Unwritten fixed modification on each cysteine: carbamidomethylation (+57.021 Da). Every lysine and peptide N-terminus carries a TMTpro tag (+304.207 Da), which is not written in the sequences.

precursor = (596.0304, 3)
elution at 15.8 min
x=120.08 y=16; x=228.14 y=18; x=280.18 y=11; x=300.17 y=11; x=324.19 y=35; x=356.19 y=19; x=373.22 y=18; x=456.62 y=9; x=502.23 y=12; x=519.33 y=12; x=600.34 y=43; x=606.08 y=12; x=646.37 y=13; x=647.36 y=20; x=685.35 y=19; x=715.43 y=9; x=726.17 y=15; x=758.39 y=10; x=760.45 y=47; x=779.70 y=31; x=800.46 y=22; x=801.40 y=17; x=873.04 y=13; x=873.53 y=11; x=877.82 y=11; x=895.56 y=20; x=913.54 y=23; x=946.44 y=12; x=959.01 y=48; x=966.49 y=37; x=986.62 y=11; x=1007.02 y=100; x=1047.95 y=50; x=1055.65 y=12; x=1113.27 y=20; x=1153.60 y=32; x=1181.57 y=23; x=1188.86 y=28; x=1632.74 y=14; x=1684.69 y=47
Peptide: VNELLLSILNPTR - 99%
Elemental formula: C74[13C]7H141N19[15N]2O23 | Neutral mass: 1785.069 Da | Order not shown by the fragments: V1-E3, S7-I8, L9-N10, P11-R13
Peak assignments:
b4+ 760.45
y5+ 600.34
y8+ 913.54
y7+ 800.46
b3+ 647.36
y3-NH3+ 356.19
y3+ 373.22
b5+ 873.53
b6+ 986.62

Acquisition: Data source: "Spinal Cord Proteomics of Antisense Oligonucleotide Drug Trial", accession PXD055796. Source organism: Homo sapiens. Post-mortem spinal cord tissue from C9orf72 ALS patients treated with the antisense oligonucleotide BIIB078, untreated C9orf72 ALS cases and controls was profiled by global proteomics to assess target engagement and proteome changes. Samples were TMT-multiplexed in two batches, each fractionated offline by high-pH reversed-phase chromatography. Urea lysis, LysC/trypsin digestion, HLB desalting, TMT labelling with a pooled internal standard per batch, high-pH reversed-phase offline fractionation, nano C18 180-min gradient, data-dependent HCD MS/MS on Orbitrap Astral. Proteolytic enzyme: trypsin. Acquired on Orbitrap Astral with HCD.